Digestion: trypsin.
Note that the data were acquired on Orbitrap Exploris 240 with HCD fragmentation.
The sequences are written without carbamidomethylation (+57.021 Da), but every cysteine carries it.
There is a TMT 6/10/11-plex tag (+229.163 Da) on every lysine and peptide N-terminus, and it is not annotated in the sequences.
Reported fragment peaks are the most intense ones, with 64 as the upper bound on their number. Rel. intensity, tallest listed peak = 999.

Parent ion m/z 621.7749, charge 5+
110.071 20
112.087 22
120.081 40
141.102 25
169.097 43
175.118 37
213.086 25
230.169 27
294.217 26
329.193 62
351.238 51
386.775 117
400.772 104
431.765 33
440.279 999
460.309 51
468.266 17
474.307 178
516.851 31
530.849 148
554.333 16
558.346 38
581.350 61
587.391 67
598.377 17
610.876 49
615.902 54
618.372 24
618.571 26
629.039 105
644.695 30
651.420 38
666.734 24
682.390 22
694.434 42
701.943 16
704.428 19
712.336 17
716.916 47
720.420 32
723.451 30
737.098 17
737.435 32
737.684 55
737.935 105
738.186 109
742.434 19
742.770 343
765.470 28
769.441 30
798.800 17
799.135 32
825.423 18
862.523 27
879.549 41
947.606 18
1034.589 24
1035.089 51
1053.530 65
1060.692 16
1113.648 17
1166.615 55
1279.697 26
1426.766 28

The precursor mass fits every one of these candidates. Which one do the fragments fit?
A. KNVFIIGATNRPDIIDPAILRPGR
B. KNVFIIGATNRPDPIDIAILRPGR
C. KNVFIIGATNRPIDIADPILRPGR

Option A: KNVFIIGATNRPDIIDPAILRPGR.

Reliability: high, 99%
Labelled peaks:
y1	175.12
y3	329.19
y5	598.38
y8	879.55
y8 2+	440.28
y10 2+	554.33
y11 2+	610.88
y13 2+	716.92
y18 3+	644.70
y19 3+	682.39
b1 2+	294.22
b2 2+	351.24
b3 2+	400.77
b4	947.61
b4 2+	474.31
b5	1060.69
b5 2+	530.85
b6 2+	587.39
b7 2+	615.90
b8 2+	651.42
b9 2+	701.94
b11 3+	558.35
b13 3+	629.04
b14 3+	666.73
b15 3+	704.43
b16 2+	1113.65
b16 3+	742.77
b18 3+	798.80
y4-NH3	468.27
y5-NH3	581.35
y6-NH3	694.43
y7-NH3	765.47
y8-NH3	862.52
y8-NH3 2+	431.77
parent-NH3 5+	618.37
internal PA-CO	141.10
internal PA	169.10
internal PD	213.09
immonium R-NH3	112.09
immonium F	120.08
cleaved tag	230.17
parent-NH3 5+ M+1	618.57
b18 3+ M+1	799.14